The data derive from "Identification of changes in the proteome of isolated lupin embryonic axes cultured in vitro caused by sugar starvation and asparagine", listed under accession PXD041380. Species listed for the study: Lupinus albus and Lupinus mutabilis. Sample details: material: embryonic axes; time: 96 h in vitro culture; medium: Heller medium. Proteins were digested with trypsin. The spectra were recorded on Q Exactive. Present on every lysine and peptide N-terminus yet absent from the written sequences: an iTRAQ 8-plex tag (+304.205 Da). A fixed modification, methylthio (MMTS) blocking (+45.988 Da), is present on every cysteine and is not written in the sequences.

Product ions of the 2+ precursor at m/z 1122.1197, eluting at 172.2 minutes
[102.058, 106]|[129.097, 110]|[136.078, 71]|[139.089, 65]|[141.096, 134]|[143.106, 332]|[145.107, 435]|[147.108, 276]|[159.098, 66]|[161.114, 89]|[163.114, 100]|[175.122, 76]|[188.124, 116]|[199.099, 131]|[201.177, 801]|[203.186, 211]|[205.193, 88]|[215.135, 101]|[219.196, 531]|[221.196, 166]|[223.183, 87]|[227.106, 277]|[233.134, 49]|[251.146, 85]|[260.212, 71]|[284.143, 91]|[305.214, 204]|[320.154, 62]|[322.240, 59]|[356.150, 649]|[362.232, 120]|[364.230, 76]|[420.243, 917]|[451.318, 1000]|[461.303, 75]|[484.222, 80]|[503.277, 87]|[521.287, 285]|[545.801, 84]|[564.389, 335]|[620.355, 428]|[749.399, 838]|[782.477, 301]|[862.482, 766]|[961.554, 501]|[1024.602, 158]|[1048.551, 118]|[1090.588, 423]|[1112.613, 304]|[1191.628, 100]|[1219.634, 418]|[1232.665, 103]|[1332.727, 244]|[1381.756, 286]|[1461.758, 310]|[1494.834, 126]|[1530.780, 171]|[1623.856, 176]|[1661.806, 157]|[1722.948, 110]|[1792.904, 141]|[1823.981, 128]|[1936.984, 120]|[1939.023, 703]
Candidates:
  DTVEIVEELESMIK [near certain]
Mods: only the fixed ones
Molecular formula: C84[13C]14H167N21[15N]2O33S
Cleavages seen: 11 of 13
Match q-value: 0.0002
Source protein: Methyltransferase PMT26 (LLUT_LOCUS6328, A0AAV1W7Z8)
Precursor neutral mass: 2242.225 Da
Stretches of unproven order: S11-I13
Marked peaks: 305.214 (cleaved tag) | 420.243 (b1+) | 451.318 (y1+) | 503.277 (b2-H2O+) | 521.287 (b2+) | 620.355 (b3+) | 749.399 (b4+) | 782.477 (y4+) | 862.482 (b5+) | 961.554 (b6+) | 1024.602 (y6+) | 1090.588 (b7+) | 1219.634 (b8+) | 1332.727 (b9+) | 1381.756 (y9+) | 1461.758 (b10+) | 1494.834 (y10+) | 1530.780 (b11-H2O+) | 1623.856 (y11+) | 1661.806 (b12-H2O+) | 1722.948 (y12+) | 1792.904 (b13+) | 1823.981 (y13+)